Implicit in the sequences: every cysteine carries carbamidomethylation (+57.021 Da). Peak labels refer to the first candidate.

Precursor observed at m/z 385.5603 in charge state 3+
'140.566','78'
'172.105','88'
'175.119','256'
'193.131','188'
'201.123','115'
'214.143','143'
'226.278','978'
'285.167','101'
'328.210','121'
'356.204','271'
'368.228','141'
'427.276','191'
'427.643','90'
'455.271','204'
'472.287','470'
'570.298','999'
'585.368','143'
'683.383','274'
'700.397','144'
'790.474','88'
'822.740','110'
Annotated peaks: 175.12 is y1; 193.13 is y3++; 201.12 is internal IS; 285.17 is b2; 328.21 is a3; 356.20 is b3; 368.23 is y3-NH3; 427.28 is a4; 455.27 is b4; 472.29 is y4; 570.30 is b5; 585.37 is y5; 683.38 is b6; 700.40 is y6
Hits:
#1 RQAVDISPLR (99%)
PTMs: none
Formula: C49H87N17O15
Precursor mass error: +2.0 ppm
Share of listed intensity explained: 70%
Source protein: Small ribosomal subunit protein uS7 domain-containing protein (CHLRE_06g290950v5, A0A2K3DQA6)
Organism: Chlamydomonas reinhardtii
Observed mass: 1153.659 Da

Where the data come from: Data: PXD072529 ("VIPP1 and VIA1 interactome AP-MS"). Organisms in this study: Synechocystis sp. PCC 6803 and Chlamydomonas reinhardtii. Sample details: extract: co-immunoprecipitation eluate, in-gel trypsin digest. Proteins were subjected to digestion with trypsin. Peptide fragmentation: HCD.